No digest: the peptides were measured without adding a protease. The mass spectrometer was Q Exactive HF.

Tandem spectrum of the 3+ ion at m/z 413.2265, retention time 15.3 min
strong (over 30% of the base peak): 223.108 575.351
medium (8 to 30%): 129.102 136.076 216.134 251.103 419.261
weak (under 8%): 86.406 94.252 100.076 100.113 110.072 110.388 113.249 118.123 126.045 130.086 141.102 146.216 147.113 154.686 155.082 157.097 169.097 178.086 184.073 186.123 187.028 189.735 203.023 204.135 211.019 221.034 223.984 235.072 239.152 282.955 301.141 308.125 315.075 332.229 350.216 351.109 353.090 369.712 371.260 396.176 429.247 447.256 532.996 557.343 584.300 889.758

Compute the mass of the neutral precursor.
Using (m/z − 1.00728) × 3, the mass is 1236.658 Da.

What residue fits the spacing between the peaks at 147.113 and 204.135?
Delta = 57.022; match: glycine (G) (residue mass 57.021).

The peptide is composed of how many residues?
It contains 13 residues.

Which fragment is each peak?
147.113: y1, 204.135: y2, 332.229: y3, 419.261: y4, 575.351: y6, 369.712: y7^2+, 129.102: y1-H2O, 130.086: y1-NH3, 186.123: y2-H2O, 557.343: y6-H2O, 308.125: int. SYG, 136.076: imm. Y

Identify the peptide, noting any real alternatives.
AGGRASYGVSKGK
Match probability: 0.99

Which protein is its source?
Heterogeneous nuclear ribonucleoprotein U (HNRNPU, Q00839), residues 321 to 333.

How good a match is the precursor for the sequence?
The calculated m/z is 413.2264, so the error is +0.2 ppm.

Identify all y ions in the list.
y1, y2, y3, y4, y6 and y7.